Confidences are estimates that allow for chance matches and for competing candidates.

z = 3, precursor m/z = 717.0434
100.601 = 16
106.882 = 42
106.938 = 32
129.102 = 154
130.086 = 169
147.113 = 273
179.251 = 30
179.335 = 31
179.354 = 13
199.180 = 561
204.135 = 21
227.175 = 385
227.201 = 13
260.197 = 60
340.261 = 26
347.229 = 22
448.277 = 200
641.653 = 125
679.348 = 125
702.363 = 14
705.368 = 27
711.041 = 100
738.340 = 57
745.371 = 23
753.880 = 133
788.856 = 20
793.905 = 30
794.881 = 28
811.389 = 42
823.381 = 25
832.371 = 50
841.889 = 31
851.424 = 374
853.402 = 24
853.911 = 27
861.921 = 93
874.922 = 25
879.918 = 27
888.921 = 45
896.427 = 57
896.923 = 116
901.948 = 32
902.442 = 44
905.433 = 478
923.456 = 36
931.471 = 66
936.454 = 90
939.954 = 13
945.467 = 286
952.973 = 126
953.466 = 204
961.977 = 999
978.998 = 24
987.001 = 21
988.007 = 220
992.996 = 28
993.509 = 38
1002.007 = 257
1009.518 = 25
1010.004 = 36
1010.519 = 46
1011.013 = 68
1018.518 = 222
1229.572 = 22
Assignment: LLLSTDSARQSREEDTSLK (99%)
Calculated monoisotopic mass: 2148.1022 Da
Precursor mass error: +2.9 ppm
Explained intensity: 84%
Backbone bonds with an ion: 11 of 18
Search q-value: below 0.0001
Species: Mus musculus
Observed mass: 2148.108 Da
Stretches of unproven order: S7-E14
Annotation: 961.98 = y17^2+, 199.18 = a2, 905.43 = y16^2+, 227.18 = b2, 851.42 = b15^2+, 945.47 = b17^2+, 147.11 = y1, 1002.01 = b18^2+, 1018.52 = y18^2+, 953.47 = y17-NH3^2+, 448.28 = y4, 130.09 = y1-NH3, 129.10 = y1-H2O, 753.88 = y13^2+, 952.97 = y17-H2O^2+, 641.65 = y17^3+, 679.35 = y18^3+, 896.92 = y16-NH3^2+, 711.04 = precursor-H2O^3+, 861.92 = y15^2+, 936.45 = b17-H2O^2+, 260.20 = y2, 896.43 = y16-H2O^2+, 902.44 = b16^2+ 13C, 811.39 = y14^2+, 1010.00 = y18-NH3^2+, 901.95 = b16^2+, 793.91 = b14^2+, 993.00 = b18-H2O^2+, 853.91 = y15-NH3^2+ 13C, 340.26 = b3, 1009.52 = y18-H2O^2+, 853.40 = y15-NH3^2+, 745.37 = y13-NH3^2+, 347.23 = y3

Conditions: Source species: Mus musculus. Experimental condition: strain: C57BL/10J; extract: SDS lysate, MED FASP LysC and trypsin digest. Digestion was done with trypsin. Tandem mass spectra were obtained on Q Exactive HF by means of HCD fragmentation.